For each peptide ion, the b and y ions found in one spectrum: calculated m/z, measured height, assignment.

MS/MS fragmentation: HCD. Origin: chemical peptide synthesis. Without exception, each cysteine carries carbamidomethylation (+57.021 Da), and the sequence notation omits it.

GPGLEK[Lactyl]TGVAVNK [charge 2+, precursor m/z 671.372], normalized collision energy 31
<pre>
Masse 147.11 Int. 51 "y1"
Masse 155.08 Int. 47 "b2"
Masse 212.10 Int. 81 "b3"
Masse 261.16 Int. 100 "y2"
Masse 294.18 Int. 1 "y6++"
Masse 325.19 Int. 40 "b4"
Masse 360.22 Int. 36 "y3"
Masse 431.26 Int. 55 "y4"
Masse 454.23 Int. 48 "b5"
Masse 456.25 Int. 3 "b9++"
Masse 509.28 Int. 3 "y9++"
Masse 530.33 Int. 13 "y5"
Masse 541.30 Int. 3 "b11++"
Masse 587.35 Int. 53 "y6"
Masse 642.86 Int. 26 "y12++"
Masse 654.35 Int. 44 "b6"
Masse 688.40 Int. 78 "y7"
Masse 755.39 Int. 13 "b7"
Masse 888.51 Int. 65 "y8"
Masse 911.48 Int. 5 "b9"
Masse 982.52 Int. 19 "b10"
Masse 1017.56 Int. 49 "y9"
Masse 1081.59 Int. 5 "b11"
Masse 1130.64 Int. 11 "y10"
Masse 1187.66 Int. 35 "y11"
</pre>

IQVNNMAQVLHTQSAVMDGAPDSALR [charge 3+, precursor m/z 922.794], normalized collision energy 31
<pre>
Masse 175.12 Int. 83 "y1"
Masse 242.15 Int. 100 "b2"
Masse 288.20 Int. 43 "y2"
Masse 329.68 Int. 5 "y6++"
Masse 341.22 Int. 14 "b3"
Masse 446.27 Int. 54 "y4"
Masse 451.22 Int. 3 "y9++"
Masse 455.26 Int. 12 "b4"
Masse 561.30 Int. 11 "y5"
Masse 658.35 Int. 34 "y6"
Masse 675.35 Int. 4 "b12++"
Masse 700.34 Int. 8 "b6"
Masse 729.39 Int. 17 "y7"
Masse 782.90 Int. 5 "b14++"
Masse 786.41 Int. 30 "y8"
Masse 828.39 Int. 9 "y16++"
Masse 884.94 Int. 3 "y17++"
Masse 901.44 Int. 20 "y9"
Masse 998.50 Int. 6 "y19++"
Masse 998.51 Int. 6 "b9"
Masse 1019.50 Int. 2 "b19++"
Masse 1032.48 Int. 20 "y10"
Masse 1034.02 Int. 18 "y20++"
Masse 1131.55 Int. 1 "y11"
Masse 1202.58 Int. 25 "y12"
Masse 1204.57 Int. 1 "b23++"
Masse 1213.58 Int. 1 "y23++"
Masse 1248.65 Int. 4 "b11"
Masse 1263.12 Int. 10 "y24++"
Masse 1289.62 Int. 5 "y13"
Masse 1518.72 Int. 1 "y15"
Masse 1655.78 Int. 6 "y16"
Masse 1768.86 Int. 5 "y17"
</pre>

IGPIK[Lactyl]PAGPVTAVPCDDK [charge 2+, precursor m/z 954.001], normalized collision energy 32
<pre>
Masse 147.11 Int. 21 "y1"
Masse 171.11 Int. 39 "b2"
Masse 262.14 Int. 30 "y2"
Masse 268.17 Int. 72 "b3"
Masse 377.17 Int. 19 "y3"
Masse 381.25 Int. 38 "b4"
Masse 502.74 Int. 2 "y9++"
Masse 581.37 Int. 100 "b5"
Masse 678.42 Int. 2 "b6"
Masse 749.46 Int. 9 "b7"
Masse 806.48 Int. 3 "b8"
Masse 868.95 Int. 3 "y16++"
Masse 897.46 Int. 11 "y17++"
Masse 903.53 Int. 3 "b9"
Masse 1103.65 Int. 9 "b11"
Masse 1158.55 Int. 15 "y11"
Masse 1174.68 Int. 3 "b12"
Masse 1273.75 Int. 4 "b13"
Masse 1736.89 Int. 3 "y16"
</pre>